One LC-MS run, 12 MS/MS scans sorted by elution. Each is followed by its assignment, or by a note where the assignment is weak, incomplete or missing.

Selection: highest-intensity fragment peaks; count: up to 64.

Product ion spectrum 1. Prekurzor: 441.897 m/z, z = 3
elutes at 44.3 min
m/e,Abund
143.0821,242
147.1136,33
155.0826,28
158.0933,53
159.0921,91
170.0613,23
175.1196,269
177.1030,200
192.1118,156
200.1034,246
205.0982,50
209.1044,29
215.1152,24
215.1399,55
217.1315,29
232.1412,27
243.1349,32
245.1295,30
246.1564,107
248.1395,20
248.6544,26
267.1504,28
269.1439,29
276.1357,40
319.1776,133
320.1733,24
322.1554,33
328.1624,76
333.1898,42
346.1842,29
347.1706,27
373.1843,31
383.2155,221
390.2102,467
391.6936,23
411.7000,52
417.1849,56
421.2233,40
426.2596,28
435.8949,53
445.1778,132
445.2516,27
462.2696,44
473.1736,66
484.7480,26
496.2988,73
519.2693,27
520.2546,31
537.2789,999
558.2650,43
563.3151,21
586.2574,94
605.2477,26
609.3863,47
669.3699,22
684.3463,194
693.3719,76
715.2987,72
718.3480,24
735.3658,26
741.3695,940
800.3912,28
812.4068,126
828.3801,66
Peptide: YRELELIHAR with an aluminium ion in place of three protons (+23.958 Da); the site is not settled
Confidence: 90%
Lower-ranked matches: none close
Precursor neutral mass: 1322.669 Da
Peak identities: 175.1196 is y1, 246.1564 is y2, 383.2155 is y3, 192.1118 is y3++, 496.2988 is y4, 248.6544 is y4++, 609.3863 is y5, 426.2596 is y7++, 320.1733 is b2, 473.1736 is b3, 586.2574 is b4, 715.2987 is b5, 828.3801 is b6, 158.0933 is y1-NH3, 445.1778 is a3, 558.2650 is a4, 800.3912 is a6, 435.8949 is p-H2O+++

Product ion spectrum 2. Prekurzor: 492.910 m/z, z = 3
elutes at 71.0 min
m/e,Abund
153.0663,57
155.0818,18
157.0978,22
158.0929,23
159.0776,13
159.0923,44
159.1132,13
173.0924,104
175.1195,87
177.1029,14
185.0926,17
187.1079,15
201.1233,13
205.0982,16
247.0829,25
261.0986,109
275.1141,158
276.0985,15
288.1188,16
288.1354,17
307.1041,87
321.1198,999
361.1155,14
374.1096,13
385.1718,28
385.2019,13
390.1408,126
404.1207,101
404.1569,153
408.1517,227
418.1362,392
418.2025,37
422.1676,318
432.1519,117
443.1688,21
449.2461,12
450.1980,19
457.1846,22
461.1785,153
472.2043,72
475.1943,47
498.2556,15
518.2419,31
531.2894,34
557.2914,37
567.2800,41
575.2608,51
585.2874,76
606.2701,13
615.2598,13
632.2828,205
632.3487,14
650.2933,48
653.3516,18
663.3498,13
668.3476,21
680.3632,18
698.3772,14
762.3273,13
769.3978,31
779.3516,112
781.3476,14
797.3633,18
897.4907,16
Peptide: SPTGEIIFGGE(-18.01)TMR
Confidence: 65%
Lower-ranked matches: SPTGEIIFGGET(-18.01)MR [25%]
The site of the modification is ambiguous.
Source protein: Photosystem II CP43 reaction center protein (psbC, P10898) | Precursor neutral mass: 1475.708 Da
Peak identities (first sequence): 175.1195 is y1, 518.2419 is y4, 575.2608 is y5, 288.1354 is y5++, 632.2828 is y6, 779.3516 is y7, 185.0926 is b2, 472.2043 is b5, 585.2874 is b6, 698.3772 is b7, 158.0929 is y1-NH3, 615.2598 is y6-NH3, 762.3273 is y7-NH3, 567.2800 is b6-H2O, 680.3632 is b7-H2O, 157.0978 is a2, 557.2914 is a6

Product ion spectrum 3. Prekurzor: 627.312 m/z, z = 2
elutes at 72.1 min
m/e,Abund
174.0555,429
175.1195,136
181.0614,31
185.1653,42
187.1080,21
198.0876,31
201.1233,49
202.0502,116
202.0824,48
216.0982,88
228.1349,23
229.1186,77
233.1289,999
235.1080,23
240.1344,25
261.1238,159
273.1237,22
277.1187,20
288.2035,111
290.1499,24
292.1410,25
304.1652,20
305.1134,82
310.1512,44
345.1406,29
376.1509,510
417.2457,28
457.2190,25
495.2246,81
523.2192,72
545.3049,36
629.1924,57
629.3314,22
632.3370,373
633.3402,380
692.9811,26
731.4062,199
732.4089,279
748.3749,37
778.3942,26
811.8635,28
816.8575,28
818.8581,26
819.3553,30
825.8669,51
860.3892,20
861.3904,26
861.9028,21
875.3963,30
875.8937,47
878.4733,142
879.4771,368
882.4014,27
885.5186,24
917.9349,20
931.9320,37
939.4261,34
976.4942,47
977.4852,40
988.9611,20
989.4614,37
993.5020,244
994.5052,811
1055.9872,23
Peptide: (+26.02)-AYDFVSQEIR
Confidence: 85%
Lower-ranked matches: none close
Intensity explained: 46% | Cleavages seen: 8 of 9 | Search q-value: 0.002 | Source protein: Photosystem II D2 protein (psbD, P06007) | Precursor neutral mass: 1252.609 Da | Order not fixed by the main ion series: A1-Y2
Peak identities: 175.1195 is y1, 288.2035 is y2, 417.2457 is y3, 545.3049 is y4, 632.3370 is y5, 731.4062 is y6, 878.4733 is y7, 993.5020 is y8, 261.1238 is b2, 376.1509 is b3, 523.2192 is b4, 233.1289 is a2, 495.2246 is a4, 187.1080 is internal VS, 198.0876 is internal SQ-H2O, 216.0982 is internal SQ, 345.1406 is internal SQE

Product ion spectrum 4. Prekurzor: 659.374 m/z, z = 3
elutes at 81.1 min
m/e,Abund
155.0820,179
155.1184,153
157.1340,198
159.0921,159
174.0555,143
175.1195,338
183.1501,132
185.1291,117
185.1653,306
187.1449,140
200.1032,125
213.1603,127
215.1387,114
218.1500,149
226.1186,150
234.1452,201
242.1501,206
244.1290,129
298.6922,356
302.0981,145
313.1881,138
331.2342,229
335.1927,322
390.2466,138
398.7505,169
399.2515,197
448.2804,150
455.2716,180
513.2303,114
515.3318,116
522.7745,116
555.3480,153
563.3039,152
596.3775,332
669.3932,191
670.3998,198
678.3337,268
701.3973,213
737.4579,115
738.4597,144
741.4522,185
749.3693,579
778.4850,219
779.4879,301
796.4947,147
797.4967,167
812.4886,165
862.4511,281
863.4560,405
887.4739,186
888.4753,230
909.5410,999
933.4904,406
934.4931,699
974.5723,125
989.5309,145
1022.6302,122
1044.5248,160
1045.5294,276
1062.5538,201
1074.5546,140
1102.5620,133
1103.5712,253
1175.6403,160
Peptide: (+42.01)-ANGEVVVDKIPAGPDLIVK
Confidence: 35%
Lower-ranked matches: none close
Precursor neutral mass: 1975.100 Da
Peak identities: 741.4522 is y7, 812.4886 is y8, 909.5410 is y9, 455.2716 is y9++, 1022.6302 is y10, 513.2303 is b5, 200.1032 is a2

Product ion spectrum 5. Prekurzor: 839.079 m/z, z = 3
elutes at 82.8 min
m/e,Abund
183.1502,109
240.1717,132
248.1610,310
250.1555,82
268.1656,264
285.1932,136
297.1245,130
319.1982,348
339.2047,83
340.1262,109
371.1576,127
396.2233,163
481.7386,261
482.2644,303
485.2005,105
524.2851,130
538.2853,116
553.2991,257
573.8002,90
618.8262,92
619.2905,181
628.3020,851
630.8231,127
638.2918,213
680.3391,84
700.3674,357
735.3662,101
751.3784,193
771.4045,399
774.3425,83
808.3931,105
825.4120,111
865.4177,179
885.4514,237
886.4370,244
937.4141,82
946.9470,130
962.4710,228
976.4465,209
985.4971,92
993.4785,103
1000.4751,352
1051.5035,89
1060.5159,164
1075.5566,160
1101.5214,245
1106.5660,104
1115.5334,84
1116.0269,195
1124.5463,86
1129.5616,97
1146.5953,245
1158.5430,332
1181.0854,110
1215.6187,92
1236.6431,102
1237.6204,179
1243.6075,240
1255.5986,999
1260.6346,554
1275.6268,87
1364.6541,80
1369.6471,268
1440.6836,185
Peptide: GPLQNLSDHLANPGTNN(+0.98)AFAYATK
Confidence: 50%
Lower-ranked matches: GPLQNLSDHLANPGTN(+0.98)NAFAYATK [45%]
The site of the modification is ambiguous.
Source protein: Chlorophyll a-b binding protein, chloroplastic (LhcII-4, Q93VE0) | Precursor neutral mass: 2514.215 Da
Peak identities (first sequence): 248.1610 is y2, 319.1982 is y3, 482.2644 is y4, 553.2991 is y5, 700.3674 is y6, 771.4045 is y7, 886.4370 is y8, 1000.4751 is y9, 1101.5214 is y10, 1158.5430 is y11, 1255.5986 is y12, 628.3020 is y12++, 1369.6471 is y13, 1440.6836 is y14, 946.9470 is y18++, 1060.5159 is y20++, 1124.5463 is y21++, 1181.0854 is y22++, 268.1656 is b3, 396.2233 is b4, 825.4120 is b8, 962.4710 is b9, 481.7386 is b9++, 1075.5566 is b10, 538.2853 is b10++, 1146.5953 is b11, 573.8002 is b11++, 1260.6346 is b12, 630.8231 is b12++, 619.2905 is y12-H2O++, 1051.5035 is y20-H2O++, 1115.5334 is y21-H2O++, 1116.0269 is y21-NH3++, 250.1555 is b3-H2O, 808.3931 is b8-NH3, 1129.5616 is b11-NH3, 1243.6075 is b12-NH3, 240.1717 is a3, 339.2047 is internal PLQ, 340.1262 is internal SDH, 485.2005 is internal PGTNN(+0.98)

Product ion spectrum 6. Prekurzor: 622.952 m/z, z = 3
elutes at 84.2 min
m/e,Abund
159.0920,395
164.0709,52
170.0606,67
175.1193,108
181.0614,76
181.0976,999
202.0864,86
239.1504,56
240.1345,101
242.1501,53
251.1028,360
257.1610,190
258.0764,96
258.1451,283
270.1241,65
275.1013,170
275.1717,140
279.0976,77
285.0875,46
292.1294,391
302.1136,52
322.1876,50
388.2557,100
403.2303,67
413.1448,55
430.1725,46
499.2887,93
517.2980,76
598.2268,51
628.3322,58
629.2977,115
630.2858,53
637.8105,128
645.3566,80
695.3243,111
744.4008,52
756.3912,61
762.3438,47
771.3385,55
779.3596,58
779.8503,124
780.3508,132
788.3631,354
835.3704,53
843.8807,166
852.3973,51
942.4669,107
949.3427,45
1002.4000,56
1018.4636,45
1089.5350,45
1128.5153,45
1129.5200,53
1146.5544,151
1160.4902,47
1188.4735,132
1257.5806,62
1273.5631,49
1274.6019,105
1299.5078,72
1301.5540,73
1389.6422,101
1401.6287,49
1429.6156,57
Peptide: no peptide assigned
Precursor neutral mass: 1865.834 Da

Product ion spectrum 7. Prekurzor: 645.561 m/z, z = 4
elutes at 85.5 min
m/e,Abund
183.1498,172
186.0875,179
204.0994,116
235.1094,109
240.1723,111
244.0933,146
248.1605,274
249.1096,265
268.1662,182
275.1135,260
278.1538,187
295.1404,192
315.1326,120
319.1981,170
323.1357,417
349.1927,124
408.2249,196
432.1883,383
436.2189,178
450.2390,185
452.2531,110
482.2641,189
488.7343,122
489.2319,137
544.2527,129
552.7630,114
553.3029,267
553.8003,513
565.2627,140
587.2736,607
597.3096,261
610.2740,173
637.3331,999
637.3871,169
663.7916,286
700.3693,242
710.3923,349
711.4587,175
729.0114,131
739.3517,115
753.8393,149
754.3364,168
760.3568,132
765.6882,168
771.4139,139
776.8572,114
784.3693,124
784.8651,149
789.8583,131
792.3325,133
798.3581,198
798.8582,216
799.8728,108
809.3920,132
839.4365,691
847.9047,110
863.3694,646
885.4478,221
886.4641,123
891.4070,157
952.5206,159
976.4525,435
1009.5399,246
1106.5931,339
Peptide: GPIQNLDDHLANPTAVNAFAYATK + a calcium ion in place of two protons (+37.947 Da) (site open)
Confidence: 40%
Lower-ranked matches: none close
Precursor neutral mass: 2578.215 Da
Peak identities: 248.1605 is y2, 319.1981 is y3, 482.2641 is y4, 553.3029 is y5, 700.3693 is y6, 771.4139 is y7, 885.4478 is y8, 268.1662 is b3, 663.7916 is b12++, 798.3581 is b15++, 847.9047 is b16++, 753.8393 is b14-H2O++, 754.3364 is b14-NH3++, 789.8583 is b15-NH3++, 240.1723 is a3, 798.8582 is b15++ M+1

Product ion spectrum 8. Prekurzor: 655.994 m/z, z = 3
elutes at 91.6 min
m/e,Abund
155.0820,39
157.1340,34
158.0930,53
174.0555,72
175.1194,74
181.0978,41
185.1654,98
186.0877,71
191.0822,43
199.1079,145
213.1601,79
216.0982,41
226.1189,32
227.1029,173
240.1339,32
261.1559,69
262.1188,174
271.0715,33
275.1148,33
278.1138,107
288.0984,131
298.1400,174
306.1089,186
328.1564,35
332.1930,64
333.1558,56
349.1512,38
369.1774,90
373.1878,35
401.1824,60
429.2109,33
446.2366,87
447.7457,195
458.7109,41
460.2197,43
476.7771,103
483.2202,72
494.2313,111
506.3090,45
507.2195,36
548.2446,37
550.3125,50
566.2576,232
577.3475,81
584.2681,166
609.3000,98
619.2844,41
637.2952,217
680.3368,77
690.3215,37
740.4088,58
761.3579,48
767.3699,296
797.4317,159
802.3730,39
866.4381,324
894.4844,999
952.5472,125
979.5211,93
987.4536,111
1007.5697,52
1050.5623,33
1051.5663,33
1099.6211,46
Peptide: (+26.02)-EAAANTAFNAIVSAYNANK
Confidence: 90%
Lower-ranked matches: none close
Intensity explained: 42% | Cleavages seen: 15 of 18 | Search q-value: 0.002 | Source protein: Flagellar associated protein (CHLRE_02g081050v5, A0A2K3E0J7) | Precursor neutral mass: 1964.960 Da | Order not fixed by the main ion series: E1-A2, A7-F8, N18-K19
Peak identities: 261.1559 is y2, 332.1930 is y3, 446.2366 is y4, 609.3000 is y5, 680.3368 is y6, 767.3699 is y7, 866.4381 is y8, 979.5211 is y9, 1050.5623 is y10, 227.1029 is b2, 298.1400 is b3, 369.1774 is b4, 483.2202 is b5, 584.2681 is b6, 802.3730 is b8, 987.4536 is b10, 429.2109 is y4-NH3, 566.2576 is b6-H2O, 637.2952 is b7-H2O, 199.1079 is a2, 333.1558 is internal AFN, 349.1512 is internal AYN, 1051.5663 is y10 M+1

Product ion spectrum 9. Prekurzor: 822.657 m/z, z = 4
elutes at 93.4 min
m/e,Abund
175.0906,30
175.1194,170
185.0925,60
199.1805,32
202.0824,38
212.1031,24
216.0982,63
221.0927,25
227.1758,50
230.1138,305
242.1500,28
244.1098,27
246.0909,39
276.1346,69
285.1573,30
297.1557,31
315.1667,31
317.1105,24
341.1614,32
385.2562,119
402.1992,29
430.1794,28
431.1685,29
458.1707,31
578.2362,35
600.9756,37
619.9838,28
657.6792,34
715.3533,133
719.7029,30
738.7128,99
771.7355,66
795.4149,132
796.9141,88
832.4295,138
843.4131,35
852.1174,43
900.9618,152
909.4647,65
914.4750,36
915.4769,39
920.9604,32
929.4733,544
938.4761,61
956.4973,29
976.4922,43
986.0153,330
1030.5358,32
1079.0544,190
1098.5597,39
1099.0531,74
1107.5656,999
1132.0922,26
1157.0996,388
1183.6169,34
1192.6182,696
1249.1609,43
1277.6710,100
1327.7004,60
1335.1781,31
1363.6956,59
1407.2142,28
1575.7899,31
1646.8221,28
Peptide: TGAMNSGDGIAVGWLGHASFKDQE(-18.01)GRELFVR
Confidence: 35%
Lower-ranked matches: TGAMNSGDGIAVGWLGHASFKDQEGRE(-18.01)LFVR [35%]; TGAMNSGDGIAVGWLGHASFKD(-18.01)QEGRELFVR [10%]; TGAMNSGDGIAVGWLGHAS(-18.01)FKDQEGRELFVR [5%]
The site of the modification is ambiguous.
Source protein: Photosystem II CP47 reaction center protein (psbB, P37255) | Precursor neutral mass: 3286.599 Da
Peak identities (first sequence): 175.1194 is y1, 796.9141 is y13++, 832.4295 is y14++, 900.9618 is y15++, 600.9756 is y15+++, 929.4733 is y16++, 619.9838 is y16+++, 986.0153 is y17++, 657.6792 is y17+++, 1079.0544 is y18++, 719.7029 is y18+++, 1107.5656 is y19++, 738.7128 is y19+++, 1157.0996 is y20++, 771.7355 is y20+++, 1192.6182 is y21++, 795.4149 is y21+++, 1249.1609 is y22++, 1277.6710 is y23++, 852.1174 is y23+++, 1335.1781 is y24++, 1363.6956 is y25++, 909.4647 is y25+++, 1407.2142 is y26++, 938.4761 is y26+++, 976.4922 is y27+++, 230.1138 is b3, 1575.7899 is y13-NH3, 1646.8221 is y14-NH3, 920.9604 is y16-NH3++, 1099.0531 is y19-NH3++, 1183.6169 is y21-H2O++, 212.1031 is b3-H2O, 458.1707 is b5-NH3, 202.0824 is internal NS, 242.1500 is internal GIA, 244.1098 is internal GW, 246.0909 is internal MN, 317.1105 is internal SGDG

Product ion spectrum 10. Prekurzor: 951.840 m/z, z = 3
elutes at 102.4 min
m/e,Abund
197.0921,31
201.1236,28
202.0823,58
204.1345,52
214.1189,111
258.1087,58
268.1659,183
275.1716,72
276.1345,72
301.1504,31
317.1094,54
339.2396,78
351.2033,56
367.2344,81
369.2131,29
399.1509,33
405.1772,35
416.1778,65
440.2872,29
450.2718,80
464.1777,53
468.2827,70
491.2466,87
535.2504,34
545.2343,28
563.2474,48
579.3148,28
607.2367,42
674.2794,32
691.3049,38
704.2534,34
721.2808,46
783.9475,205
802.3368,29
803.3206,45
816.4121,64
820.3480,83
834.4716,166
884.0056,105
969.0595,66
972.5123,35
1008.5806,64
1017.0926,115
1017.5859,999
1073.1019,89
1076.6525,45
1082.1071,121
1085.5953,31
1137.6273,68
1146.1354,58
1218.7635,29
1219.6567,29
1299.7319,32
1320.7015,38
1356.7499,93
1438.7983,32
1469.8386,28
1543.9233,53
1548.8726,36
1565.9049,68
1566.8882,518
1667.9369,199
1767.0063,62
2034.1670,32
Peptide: VNSDFQEPGLVTPLGTLLRPLN(+0.98)SEAGK
Confidence: 95%
Lower-ranked matches: none close
Intensity explained: 86% | Cleavages seen: 19 of 26 | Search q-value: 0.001 | Source protein: Photosystem II reaction center protein H (psbH, P22666) | Precursor neutral mass: 2852.498 Da | Order not fixed by the main ion series: V1-N2, G9-L10, T16-L17, P20-N22, S23-E24, G26-K27
Peak identities: 204.1345 is y2, 275.1716 is y3, 491.2466 is y5, 816.4121 is y8, 972.5123 is y9, 1085.5953 is y10, 1299.7319 is y12, 1356.7499 is y13, 1469.8386 is y14, 1566.8882 is y15, 783.9475 is y15++, 1667.9369 is y16, 834.4716 is y16++, 1767.0063 is y17, 884.0056 is y17++, 969.0595 is y19++, 2034.1670 is y20, 1017.5859 is y20++, 1082.1071 is y21++, 1146.1354 is y22++, 1320.7015 is y25++, 214.1189 is b2, 301.1504 is b3, 416.1778 is b4, 563.2474 is b5, 691.3049 is b6, 820.3480 is b7, 1548.8726 is y15-H2O, 1008.5806 is y20-H2O++, 1073.1019 is y21-H2O++, 1137.6273 is y22-NH3++, 197.0921 is b2-NH3, 399.1509 is b4-NH3, 545.2343 is b5-H2O, 674.2794 is b6-NH3, 802.3368 is b7-H2O, 803.3206 is b7-NH3, 535.2504 is a5, 201.1236 is internal VT, 202.0823 is internal NS, 258.1087 is internal QE, 268.1659 is internal PGL, 276.1345 is internal FQ, 317.1094 is internal NSD, 367.2344 is internal PGLV, 369.2131 is internal TPLG, 405.1772 is internal FQE, 464.1777 is internal NSDF, 468.2827 is internal PGLVT

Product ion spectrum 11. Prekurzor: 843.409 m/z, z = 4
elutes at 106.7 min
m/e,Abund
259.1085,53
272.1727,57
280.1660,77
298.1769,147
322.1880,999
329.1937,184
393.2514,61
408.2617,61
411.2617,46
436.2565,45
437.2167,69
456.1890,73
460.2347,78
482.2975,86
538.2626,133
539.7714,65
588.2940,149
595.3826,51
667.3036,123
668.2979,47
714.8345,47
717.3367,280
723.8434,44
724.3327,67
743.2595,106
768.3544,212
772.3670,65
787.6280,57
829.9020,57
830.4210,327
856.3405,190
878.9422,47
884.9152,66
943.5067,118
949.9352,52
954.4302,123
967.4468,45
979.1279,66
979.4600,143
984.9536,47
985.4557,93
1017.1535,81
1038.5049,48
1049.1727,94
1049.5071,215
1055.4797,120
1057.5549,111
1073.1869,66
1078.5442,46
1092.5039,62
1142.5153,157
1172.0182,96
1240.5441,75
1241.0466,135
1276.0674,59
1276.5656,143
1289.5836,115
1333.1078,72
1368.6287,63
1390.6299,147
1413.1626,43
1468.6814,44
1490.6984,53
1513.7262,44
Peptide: GPAPLSLALAHC(+57.02)DVAESGLVTFSTWTETDFR and a sodium ion in place of a proton (+21.982 Da), position not fixed by the fragments
Confidence: 90%
Lower-ranked matches: none close
Source protein: Cytochrome b6-f complex iron-sulfur subunit, chloroplastic (petC, P49728) | Precursor neutral mass: 3369.607 Da
Peak identities: 322.1880 is y2, 437.2167 is y3, 538.2626 is y4, 667.3036 is y5, 768.3544 is y6, 954.4302 is y7, 1055.4797 is y8, 1142.5153 is y9, 1289.5836 is y10, 1390.6299 is y11, 984.9536 is y17++, 1172.0182 is y20++, 1240.5441 is y21++, 1276.0674 is y22++, 979.1279 is y26+++, 1049.1727 is y28+++, 436.2565 is b5, 884.9152 is b18++, 408.2617 is a5, 280.1660 is internal PLS-H2O, 298.1769 is internal PLS, 411.2617 is internal PLSL, 482.2975 is internal PLSLA, 595.3826 is internal PLSLAL, 979.4600 is y26+++ M+1, 985.4557 is y17++ M+1, 1049.5071 is y28+++ M+1, 1241.0466 is y21++ M+1, 1276.5656 is y22++ M+1

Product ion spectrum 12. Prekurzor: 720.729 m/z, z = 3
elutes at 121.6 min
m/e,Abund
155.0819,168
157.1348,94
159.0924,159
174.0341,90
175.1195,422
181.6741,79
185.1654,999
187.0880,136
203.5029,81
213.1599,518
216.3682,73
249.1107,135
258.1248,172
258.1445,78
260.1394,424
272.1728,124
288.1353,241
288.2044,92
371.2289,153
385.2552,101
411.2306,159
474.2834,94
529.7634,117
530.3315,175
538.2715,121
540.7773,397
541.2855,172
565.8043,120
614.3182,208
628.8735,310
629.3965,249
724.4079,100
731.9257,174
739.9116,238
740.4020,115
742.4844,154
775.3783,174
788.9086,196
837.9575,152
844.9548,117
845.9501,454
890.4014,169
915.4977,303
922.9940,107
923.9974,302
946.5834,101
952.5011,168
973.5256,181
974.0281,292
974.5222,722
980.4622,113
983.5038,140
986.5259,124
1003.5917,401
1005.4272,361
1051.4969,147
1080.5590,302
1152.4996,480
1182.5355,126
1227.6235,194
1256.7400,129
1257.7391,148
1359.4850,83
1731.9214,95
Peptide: IVTGVPDAIPGVGGFIVELLR + a calcium ion in place of two protons (+37.947 Da) (site open)
Confidence: 90%
Lower-ranked matches: none close
Source protein: Cytochrome b6 (petB, Q00471) | Precursor neutral mass: 2159.165 Da
Peak identities: 175.1195 is y1, 288.2044 is y2, 530.3315 is y4, 629.3965 is y5, 742.4844 is y6, 946.5834 is y8, 1003.5917 is y9, 1256.7400 is y12, 628.8735 is y12++, 845.9501 is y16++, 923.9974 is y18++, 974.5222 is y19++, 213.1599 is b2, 371.2289 is b4, 788.9086 is y15-NH3++, 983.5038 is b10-H2O, 185.1654 is a2, 155.0819 is internal PG, 258.1445 is internal VTG, 1257.7391 is y12 M+1

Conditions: Derived from Chlamydomonas reinhardtii. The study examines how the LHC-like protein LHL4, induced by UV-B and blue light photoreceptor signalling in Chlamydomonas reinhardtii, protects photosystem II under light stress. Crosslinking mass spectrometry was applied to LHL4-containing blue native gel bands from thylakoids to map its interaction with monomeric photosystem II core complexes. Protein digestion was performed with trypsin. Acquired on Orbitrap Exploris 480.